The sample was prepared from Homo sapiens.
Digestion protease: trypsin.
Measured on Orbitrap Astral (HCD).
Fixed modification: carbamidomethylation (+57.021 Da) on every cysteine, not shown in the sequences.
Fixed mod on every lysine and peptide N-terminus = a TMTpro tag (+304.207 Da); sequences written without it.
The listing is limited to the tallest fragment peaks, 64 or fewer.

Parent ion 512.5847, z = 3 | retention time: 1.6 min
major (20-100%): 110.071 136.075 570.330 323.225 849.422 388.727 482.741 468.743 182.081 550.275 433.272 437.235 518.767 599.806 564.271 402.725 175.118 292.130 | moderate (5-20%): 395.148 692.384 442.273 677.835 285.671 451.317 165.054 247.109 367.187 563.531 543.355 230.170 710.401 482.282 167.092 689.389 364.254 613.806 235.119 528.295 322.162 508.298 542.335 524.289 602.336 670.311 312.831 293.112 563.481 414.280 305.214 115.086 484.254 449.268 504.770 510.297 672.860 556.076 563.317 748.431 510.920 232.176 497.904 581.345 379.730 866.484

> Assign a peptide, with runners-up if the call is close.
1) QHPHCYVQY [0.99]

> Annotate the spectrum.
110.071 = immonium H; 136.075 = immonium Y; 570.330 = b2; 482.741 = b5++; 182.081 = y1; 433.272 = b1; 564.271 = b6++; 402.725 = b4++; 292.130 = y2-H2O; 395.148 = int PHC; 677.835 = b8++; 285.671 = b2++; 613.806 = b7++; 542.335 = a2; 293.112 = y2-NH3; 305.214 = intact tag

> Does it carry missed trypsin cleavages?
No.

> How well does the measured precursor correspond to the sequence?
Calculation gives m/z 512.5843, hence an error of +0.7 ppm.

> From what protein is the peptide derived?
Exocyst complex component 3 (EXOC3, O60645), residues 481 to 489.

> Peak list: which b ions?
b1, b2, b4, b5, b6, b7 and b8.